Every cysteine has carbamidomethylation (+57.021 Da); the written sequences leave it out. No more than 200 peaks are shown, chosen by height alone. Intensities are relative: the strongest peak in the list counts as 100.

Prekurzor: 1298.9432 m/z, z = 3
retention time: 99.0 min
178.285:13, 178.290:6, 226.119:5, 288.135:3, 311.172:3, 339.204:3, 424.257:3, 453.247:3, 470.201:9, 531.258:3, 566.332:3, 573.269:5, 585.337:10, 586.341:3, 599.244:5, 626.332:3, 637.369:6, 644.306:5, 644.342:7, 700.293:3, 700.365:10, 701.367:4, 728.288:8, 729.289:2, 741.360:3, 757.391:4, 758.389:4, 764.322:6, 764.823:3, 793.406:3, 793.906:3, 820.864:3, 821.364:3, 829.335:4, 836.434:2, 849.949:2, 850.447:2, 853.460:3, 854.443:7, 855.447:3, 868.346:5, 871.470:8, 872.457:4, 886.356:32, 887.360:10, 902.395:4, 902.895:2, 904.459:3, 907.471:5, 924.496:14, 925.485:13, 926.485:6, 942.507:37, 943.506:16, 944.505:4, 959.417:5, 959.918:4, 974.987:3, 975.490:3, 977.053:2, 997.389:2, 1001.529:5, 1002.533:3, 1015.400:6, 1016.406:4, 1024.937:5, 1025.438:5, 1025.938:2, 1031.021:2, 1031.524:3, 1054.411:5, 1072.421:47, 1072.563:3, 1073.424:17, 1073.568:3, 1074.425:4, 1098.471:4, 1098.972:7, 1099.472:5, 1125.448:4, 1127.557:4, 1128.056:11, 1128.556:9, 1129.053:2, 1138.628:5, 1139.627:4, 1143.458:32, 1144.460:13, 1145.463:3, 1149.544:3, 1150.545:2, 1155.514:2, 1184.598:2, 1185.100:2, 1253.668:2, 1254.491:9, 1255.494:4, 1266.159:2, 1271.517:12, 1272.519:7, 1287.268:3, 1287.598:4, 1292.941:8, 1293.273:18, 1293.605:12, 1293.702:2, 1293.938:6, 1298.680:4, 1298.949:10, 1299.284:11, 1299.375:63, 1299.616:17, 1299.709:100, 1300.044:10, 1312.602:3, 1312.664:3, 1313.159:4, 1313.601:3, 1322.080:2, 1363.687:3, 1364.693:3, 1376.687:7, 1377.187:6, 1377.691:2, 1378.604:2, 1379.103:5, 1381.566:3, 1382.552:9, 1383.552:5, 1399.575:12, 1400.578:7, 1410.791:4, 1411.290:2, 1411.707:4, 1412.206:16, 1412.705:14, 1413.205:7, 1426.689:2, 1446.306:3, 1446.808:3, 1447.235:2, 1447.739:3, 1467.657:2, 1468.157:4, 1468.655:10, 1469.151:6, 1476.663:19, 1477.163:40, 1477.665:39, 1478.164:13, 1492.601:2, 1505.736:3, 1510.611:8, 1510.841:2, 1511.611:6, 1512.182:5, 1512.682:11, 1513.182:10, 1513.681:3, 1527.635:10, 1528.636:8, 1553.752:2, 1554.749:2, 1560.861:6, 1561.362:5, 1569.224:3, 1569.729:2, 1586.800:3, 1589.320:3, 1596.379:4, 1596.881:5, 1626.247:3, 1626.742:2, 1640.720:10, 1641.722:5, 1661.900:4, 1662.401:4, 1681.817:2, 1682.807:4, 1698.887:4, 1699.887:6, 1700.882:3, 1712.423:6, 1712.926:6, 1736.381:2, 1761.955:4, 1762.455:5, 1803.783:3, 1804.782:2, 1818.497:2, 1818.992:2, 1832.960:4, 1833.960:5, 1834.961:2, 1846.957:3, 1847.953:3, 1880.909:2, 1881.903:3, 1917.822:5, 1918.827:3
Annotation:
470.201 y4
599.244 y5
728.288 y6
829.335 y7
886.356 y8
1015.400 y9
1072.421 y10
1143.458 y11
1271.517 y12
1399.575 y13
700.293 y13^2
1527.635 y14
764.322 y14^2
1640.720 y15
820.864 y15^2
1803.783 y16
902.395 y16^2
1917.822 y17
959.417 y17^2
1024.937 y18^2
1098.471 y19^2
1379.103 y24^2
1477.163 y26^2
1512.682 y27^2
1569.224 y28^2
1626.247 y29^2
531.258 b5
644.342 b6
758.389 b7
871.470 b8
942.507 b9
1138.628 b11
1253.668 b12
1586.800 b15
1699.887 b16
1846.957 b17
868.346 y8-18
997.389 y9-18
1054.411 y10-18
1125.448 y11-18
1254.491 y12-17
1381.566 y13-18
1382.552 y13-17
1510.611 y14-17
1468.157 y26-18^2
1468.655 y26-17^2
288.135 b3-18
626.332 b6-18
741.360 b7-17
853.460 b8-18
854.443 b8-17
924.496 b9-18
925.485 b9-17
1292.941 precursor-18^3
226.119 internal PQ
339.204 internal PQL
453.247 internal PQLN
566.332 internal PQLNL
637.369 internal PQLNLA
729.289 y6 M+1
764.823 y14^2 M+1
821.364 y15^2 M+1
855.447 b8-17 M+1
887.360 y8 M+1
902.895 y16^2 M+1
926.485 b9-17 M+1
943.506 b9 M+1
944.505 b9 M+2
959.918 y17^2 M+1
1016.406 y9 M+1
1025.438 y18^2 M+1
1025.938 y18^2 M+2
1073.424 y10 M+1
1074.425 y10 M+2
1098.972 y19^2 M+1
1099.472 y19^2 M+2
1139.627 b11 M+1
1144.460 y11 M+1
1145.463 y11 M+2
1255.494 y12-17 M+1
1272.519 y12 M+1
1293.273 precursor-18^3 M+1
1293.605 precursor-18^3 M+2
1293.938 precursor-18^3 M+3
1383.552 y13-17 M+1
1400.578 y13 M+1
1469.151 y26-17^2 M+1
1477.665 y26^2 M+1
1478.164 y26^2 M+2
1511.611 y14-17 M+1
1513.182 y27^2 M+1
1513.681 y27^2 M+2
1528.636 y14 M+1
1569.729 y28^2 M+1
1626.742 y29^2 M+1
1641.722 y15 M+1
1700.882 b16 M+1
1804.782 y16 M+1
1847.953 b17 M+1
1918.827 y17 M+1
First choice: GTFPQLNLAPVN[+0.9840]FDALFMNYLQQQAGEGTEEHQDA, toss-up, 55% or GTFPQLNLAPVNFDALFMNYLQQQAGEGTEEHQDA picked at isotope +1, long shot, 30%
Source protein: Protein-export protein SecB (secB, P0AG88); Position in protein: 121-155; Protein's organism: Escherichia coli

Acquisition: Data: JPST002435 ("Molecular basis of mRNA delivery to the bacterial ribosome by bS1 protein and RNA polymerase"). The sample under study is from Escherichia coli. Digest: trypsin. Instrument = Orbitrap Fusion Lumos; fragmentation = HCD.